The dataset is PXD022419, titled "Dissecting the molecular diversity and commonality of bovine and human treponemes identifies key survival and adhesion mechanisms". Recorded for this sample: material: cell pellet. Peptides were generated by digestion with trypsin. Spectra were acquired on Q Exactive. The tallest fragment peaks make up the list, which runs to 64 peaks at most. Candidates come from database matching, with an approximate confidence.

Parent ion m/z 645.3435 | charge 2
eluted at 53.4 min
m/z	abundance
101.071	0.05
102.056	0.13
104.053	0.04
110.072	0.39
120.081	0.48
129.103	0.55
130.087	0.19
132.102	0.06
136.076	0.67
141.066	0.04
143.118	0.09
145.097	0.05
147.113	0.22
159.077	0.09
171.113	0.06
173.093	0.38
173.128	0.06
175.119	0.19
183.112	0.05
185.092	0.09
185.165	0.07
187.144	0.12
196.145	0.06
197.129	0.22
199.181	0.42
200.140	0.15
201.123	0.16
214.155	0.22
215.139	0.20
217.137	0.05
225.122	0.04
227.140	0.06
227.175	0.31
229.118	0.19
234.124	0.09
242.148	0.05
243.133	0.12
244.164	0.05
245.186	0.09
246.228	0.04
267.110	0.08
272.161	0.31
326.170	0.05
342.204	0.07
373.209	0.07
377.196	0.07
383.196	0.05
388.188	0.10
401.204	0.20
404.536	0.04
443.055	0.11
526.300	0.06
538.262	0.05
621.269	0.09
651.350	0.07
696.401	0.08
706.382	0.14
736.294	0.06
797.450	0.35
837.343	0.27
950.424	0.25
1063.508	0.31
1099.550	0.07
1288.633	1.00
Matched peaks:
  175.119 y(1)
  377.196 y(3)
  621.269 y(5)
  736.294 y(6)
  837.343 y(7)
  950.424 y(8)
  1063.508 y(9)
  227.175 b(2)
  199.181 a(2)
  102.056 imm E
  104.053 imm M
Interpretation: LIILTDEDAMR
Certainty: secure, 99%
Modified residues: none
Theoretical neutral mass: 1288.6697 Da
Share of listed intensity explained: 20%
Backbone bonds with an ion: 7 of 10
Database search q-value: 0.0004
Measured neutral mass: 1288.672 Da
Residues whose order the peaks leave open: E7-D8, A9-M10